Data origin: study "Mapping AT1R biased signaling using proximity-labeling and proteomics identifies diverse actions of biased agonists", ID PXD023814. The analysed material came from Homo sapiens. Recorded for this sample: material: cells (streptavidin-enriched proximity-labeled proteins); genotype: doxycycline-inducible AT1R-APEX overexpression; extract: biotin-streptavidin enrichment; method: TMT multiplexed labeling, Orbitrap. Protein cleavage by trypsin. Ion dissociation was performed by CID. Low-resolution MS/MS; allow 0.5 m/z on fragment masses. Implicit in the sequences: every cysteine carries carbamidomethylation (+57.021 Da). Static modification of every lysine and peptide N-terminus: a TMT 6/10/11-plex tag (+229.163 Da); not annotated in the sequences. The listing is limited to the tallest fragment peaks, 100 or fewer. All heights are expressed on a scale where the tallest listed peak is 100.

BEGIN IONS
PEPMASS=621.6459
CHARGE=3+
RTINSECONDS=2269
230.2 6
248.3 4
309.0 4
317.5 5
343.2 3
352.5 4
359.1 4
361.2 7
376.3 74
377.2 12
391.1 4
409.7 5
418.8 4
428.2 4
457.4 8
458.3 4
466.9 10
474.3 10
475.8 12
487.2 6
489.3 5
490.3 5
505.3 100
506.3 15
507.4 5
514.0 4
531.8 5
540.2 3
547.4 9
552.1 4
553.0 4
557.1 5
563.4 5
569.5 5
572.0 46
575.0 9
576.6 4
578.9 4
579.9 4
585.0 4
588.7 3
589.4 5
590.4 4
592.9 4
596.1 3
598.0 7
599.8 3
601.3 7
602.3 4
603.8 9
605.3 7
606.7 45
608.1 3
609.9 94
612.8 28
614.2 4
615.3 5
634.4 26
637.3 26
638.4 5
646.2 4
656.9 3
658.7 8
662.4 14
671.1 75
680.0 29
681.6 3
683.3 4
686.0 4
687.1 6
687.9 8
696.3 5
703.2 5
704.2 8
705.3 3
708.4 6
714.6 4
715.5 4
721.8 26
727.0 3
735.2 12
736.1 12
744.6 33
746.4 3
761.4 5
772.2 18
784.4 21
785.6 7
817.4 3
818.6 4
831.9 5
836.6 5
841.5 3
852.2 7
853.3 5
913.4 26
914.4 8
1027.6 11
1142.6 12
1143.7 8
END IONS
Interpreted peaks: 376.3 [y1], 505.3 [y2], 634.4 [y3], 418.8 [y5^2], 475.8 [y6^2], 343.2 [b1], 474.3 [b2], 637.3 [b3], 784.4 [b4], 913.4 [b5], 1027.6 [b6], 1142.6 [b7], 572.0 [b7^2], 680.0 [b9^2], 744.6 [b10^2], 466.9 [y6-18^2], 671.1 [b9-18^2], 735.2 [b10-18^2], 377.2 [y1 13C], 506.3 [y2 13C], 638.4 [b3 13C], 785.6 [b4 13C], 914.4 [b5 13C], 1143.7 [b7 13C]
Top candidate: LMYFENDSEEK
Confidence in the match: 0.99
Modifications: only the fixed ones
Molecular formula: C77[13C]8H129N15[15N]2O27S
Precursor mass error: -0.8 ppm
Bonds covered: 10 of 10
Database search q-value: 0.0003
Protein: Unconventional myosin-X (MYO10, Q9HD67)
Taxon: Homo sapiens
Observed mass: 1861.916 Da
Order not shown by the fragments: none